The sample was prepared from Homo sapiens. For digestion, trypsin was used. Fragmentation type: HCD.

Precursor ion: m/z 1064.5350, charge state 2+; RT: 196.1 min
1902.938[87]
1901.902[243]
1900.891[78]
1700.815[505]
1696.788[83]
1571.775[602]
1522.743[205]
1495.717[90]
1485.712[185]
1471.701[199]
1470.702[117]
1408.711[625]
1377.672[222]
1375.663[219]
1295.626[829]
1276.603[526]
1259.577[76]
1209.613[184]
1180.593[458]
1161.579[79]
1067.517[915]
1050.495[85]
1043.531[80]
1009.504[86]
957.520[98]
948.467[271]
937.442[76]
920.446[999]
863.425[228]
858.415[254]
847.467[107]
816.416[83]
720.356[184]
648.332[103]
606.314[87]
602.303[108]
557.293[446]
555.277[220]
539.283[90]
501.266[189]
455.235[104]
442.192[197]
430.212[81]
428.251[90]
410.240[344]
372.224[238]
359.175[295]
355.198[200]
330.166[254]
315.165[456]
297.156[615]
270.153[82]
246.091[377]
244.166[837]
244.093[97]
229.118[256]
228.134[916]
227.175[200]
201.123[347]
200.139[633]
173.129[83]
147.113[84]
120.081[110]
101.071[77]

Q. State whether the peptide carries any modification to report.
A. No, none to report.

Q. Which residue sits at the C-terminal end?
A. Lysine [K].

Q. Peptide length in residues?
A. Residues: 18.

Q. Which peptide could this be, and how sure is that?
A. NLSLEYLDLFGNTFEQPK [very strong]

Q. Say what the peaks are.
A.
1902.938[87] [unknown]
1901.902[243] [unknown]
1900.891[78] [unknown]
1700.815[505] [y14]
1696.788[83] [unknown]
1571.775[602] [y13]
1522.743[205] [unknown]
1495.717[90] [unknown]
1485.712[185] [unknown]
1471.701[199] [unknown]
1470.702[117] [unknown]
1408.711[625] [y12]
1377.672[222] [unknown]
1375.663[219] [unknown]
1295.626[829] [y11]
1276.603[526] [unknown]
1259.577[76] [unknown]
1209.613[184] [unknown]
1180.593[458] [y10]
1161.579[79] [unknown]
1067.517[915] [y9]
1050.495[85] [y9-NH3]
1043.531[80] [b9-H2O]
1009.504[86] [unknown]
957.520[98] [unknown]
948.467[271] [b8]
937.442[76] [unknown]
920.446[999] [y8]
863.425[228] [y7]
858.415[254] [unknown]
847.467[107] [unknown]
816.416[83] [b7-NH3]
720.356[184] [b6]
648.332[103] [y5]
606.314[87] [unknown]
602.303[108] [unknown]
557.293[446] [b5]
555.277[220] [unknown]
539.283[90] [b5-H2O]
501.266[189] [y4]
455.235[104] [unknown]
442.192[197] [unknown]
430.212[81] [unknown]
428.251[90] [b4]
410.240[344] [b4-H2O]
372.224[238] [y3]
359.175[295] [unknown]
355.198[200] [y3-NH3]
330.166[254] [internal SLE]
315.165[456] [b3]
297.156[615] [b3-H2O]
270.153[82] [unknown]
246.091[377] [unknown]
244.166[837] [y2]
244.093[97] [unknown]
229.118[256] [internal LD]
228.134[916] [b2]
227.175[200] [unknown]
201.123[347] [internal LS]
200.139[633] [a2]
173.129[83] [internal LS-CO]
147.113[84] [y1]
120.081[110] [imm. F]
101.071[77] [imm. Q]

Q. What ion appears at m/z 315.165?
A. The ion at m/z 315.165 is b3, corresponding to the first 3 residues (NLS), charge 1+.

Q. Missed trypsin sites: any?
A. The peptide contains none.